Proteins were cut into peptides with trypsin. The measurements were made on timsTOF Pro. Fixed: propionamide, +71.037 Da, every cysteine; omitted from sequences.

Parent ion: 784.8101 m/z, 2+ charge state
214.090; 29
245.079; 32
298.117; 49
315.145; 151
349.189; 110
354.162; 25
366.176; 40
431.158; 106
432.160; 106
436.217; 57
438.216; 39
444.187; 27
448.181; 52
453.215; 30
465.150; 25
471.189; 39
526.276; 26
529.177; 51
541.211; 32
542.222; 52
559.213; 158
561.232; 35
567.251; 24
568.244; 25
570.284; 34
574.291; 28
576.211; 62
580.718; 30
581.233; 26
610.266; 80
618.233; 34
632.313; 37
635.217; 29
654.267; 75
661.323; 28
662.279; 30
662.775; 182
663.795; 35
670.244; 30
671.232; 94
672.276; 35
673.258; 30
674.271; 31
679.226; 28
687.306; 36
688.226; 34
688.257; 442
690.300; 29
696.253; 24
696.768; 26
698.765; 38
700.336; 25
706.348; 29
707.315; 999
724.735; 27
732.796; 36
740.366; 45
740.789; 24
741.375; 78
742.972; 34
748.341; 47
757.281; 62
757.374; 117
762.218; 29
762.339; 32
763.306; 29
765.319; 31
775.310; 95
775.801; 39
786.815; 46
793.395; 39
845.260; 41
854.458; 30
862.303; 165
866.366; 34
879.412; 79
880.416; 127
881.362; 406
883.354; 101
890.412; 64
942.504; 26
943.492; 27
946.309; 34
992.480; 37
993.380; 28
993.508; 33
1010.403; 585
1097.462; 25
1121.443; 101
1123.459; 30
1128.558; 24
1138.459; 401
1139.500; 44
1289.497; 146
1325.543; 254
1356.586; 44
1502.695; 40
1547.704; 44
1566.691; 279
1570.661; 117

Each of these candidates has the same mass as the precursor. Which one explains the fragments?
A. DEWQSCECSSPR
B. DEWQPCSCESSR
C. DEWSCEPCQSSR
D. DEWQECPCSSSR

Final answer: D, DEWQECPCSSSR. In terms of matched b and y ions, the counts are 6 for A, 7 for B, 6 for C and 14 for D.

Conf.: confident, 99%
Peak assignments: b2 245.08, int. WQ 315.15, y3 349.19, y6++ 354.16, b3 431.16, y4 436.22, int. EWQ 444.19, b4-H2O 541.21, b4 559.21, y9-NH3++ 561.23, y5 610.27, int. WQEC 618.23, y10-NH3++ 654.27, y10++ 662.78, b5-H2O 670.24, b5-NH3 671.23, b5 688.26, y6-NH3 690.30, y6 707.32, prec-H2O++ 775.80, b6 862.30, y7 881.36, y8-NH3 993.38, y8 1010.40, y9-NH3 1121.44, y9 1138.46